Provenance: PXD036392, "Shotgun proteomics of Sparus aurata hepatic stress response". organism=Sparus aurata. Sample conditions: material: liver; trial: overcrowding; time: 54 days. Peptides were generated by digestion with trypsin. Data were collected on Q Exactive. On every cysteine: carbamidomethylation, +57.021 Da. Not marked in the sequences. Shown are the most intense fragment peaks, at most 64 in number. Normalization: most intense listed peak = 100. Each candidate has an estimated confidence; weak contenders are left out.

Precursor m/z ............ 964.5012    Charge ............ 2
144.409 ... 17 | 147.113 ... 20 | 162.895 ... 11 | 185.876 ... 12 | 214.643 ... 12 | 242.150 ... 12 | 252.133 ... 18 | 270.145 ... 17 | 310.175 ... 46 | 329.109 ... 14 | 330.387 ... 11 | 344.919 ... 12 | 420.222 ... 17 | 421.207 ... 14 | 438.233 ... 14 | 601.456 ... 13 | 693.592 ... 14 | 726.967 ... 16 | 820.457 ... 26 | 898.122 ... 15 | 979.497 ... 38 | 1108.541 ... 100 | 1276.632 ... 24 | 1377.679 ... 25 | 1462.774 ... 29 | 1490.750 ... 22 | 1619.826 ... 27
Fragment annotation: y1 = 147.113; int LQ = 242.150; int PAT-H2O = 252.133; int PAT = 270.145; y2 = 310.175; y3-H2O = 420.222; y3-NH3 = 421.207; y3 = 438.233; y7 = 820.457; b9 = 979.497; b10 = 1108.541; b12 = 1276.632; b13 = 1377.679; a14 = 1462.774; b14 = 1490.750
Best match: VN[Ammonia-loss]GRPLEMVEPATLQYK (prob. 35%)
Observed mass: 1926.988 Da